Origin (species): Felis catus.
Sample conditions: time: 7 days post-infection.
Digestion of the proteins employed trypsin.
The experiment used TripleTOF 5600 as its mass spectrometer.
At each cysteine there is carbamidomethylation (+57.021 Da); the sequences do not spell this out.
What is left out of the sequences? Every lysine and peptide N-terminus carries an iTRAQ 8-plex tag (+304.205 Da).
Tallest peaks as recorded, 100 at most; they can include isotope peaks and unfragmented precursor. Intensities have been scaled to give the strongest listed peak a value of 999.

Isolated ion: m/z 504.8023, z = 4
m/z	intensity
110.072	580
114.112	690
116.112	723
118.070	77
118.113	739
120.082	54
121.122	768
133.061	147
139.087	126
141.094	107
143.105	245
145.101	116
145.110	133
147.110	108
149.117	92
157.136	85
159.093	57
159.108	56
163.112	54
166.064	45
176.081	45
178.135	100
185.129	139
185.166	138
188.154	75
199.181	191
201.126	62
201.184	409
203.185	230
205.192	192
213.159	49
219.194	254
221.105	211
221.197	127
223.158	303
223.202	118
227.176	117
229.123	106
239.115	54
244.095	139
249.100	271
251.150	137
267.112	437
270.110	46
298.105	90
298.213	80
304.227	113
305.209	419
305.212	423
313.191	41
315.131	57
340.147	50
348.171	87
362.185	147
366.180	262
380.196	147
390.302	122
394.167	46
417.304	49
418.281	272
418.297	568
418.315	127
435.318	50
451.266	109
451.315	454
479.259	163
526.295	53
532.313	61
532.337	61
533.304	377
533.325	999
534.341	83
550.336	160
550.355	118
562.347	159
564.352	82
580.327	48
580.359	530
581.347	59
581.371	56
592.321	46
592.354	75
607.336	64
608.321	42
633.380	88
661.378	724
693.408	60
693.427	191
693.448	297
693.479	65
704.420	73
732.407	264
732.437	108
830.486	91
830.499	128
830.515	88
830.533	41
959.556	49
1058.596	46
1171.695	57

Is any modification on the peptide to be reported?
No, none.

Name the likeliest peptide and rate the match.
LDQALLVEHIEK (prob. 99%)

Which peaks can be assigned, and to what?
y1 at 451.315, y2 at 580.359, y3 at 693.448, y4 at 830.499, y5 at 959.556, y6 at 1058.596, y7 at 1171.695, b1 at 418.297, b2 at 533.325, b3 at 661.378, b4 at 732.407, y2-H2O at 562.347, a1 at 390.302, a3 at 633.380, a4 at 704.420, internal ALL at 298.213, internal DQA at 315.131, internal LVEH at 479.259, imm(H) at 110.072, intact tag at 305.212, tag reporter at 114.112, tag reporter at 116.112, tag reporter at 118.113, tag reporter at 121.122

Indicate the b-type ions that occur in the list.
b1, b2, b3 and b4.

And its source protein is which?
RAS guanyl releasing protein 2 (RASGRP2, A0ABI8AQH9), residues 553 to 564.